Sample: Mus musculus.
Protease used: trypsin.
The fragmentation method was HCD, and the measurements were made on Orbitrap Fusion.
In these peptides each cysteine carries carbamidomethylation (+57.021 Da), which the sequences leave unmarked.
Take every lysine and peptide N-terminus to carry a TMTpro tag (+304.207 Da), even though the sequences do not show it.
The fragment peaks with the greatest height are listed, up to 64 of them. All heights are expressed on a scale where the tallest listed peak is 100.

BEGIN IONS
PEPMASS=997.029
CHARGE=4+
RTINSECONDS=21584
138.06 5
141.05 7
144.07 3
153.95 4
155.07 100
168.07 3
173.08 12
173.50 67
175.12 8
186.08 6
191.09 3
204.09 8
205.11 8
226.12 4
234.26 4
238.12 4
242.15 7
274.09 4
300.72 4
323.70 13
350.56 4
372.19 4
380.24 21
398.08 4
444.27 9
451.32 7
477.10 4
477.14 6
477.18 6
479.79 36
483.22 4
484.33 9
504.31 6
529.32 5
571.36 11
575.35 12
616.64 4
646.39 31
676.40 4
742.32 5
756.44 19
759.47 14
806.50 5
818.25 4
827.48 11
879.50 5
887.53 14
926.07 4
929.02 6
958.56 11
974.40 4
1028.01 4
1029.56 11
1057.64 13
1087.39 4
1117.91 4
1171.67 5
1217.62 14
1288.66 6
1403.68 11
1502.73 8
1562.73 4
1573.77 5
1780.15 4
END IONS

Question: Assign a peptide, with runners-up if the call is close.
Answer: AQAALQAVNSVQSGNLALAASAAAVDAGMAMAGQSPVLR
Conf.: high

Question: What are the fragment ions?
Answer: y1 = 175.12, internal AAV = 242.15, internal AVNS = 372.19, y4 = 484.33, b2 = 504.31, y5 = 571.36, b3 = 575.35, b4 = 646.39, y7 = 756.44, b5 = 759.47, y8 = 827.48, b6 = 887.53, b7 = 958.56, y10 = 1029.56, b8 = 1057.64, b9 = 1171.67, y12 = 1217.62, y13 = 1288.66, y14 = 1403.68, y15 = 1502.73

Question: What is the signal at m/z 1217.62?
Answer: m/z 1217.62 is y12: the last 12 residues (GMAMAGQSPVLR), charge 1+.

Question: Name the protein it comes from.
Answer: Polypyrimidine tract-binding protein 1 (Ptbp1, P17225), residues 146 to 184.

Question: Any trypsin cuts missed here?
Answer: Zero.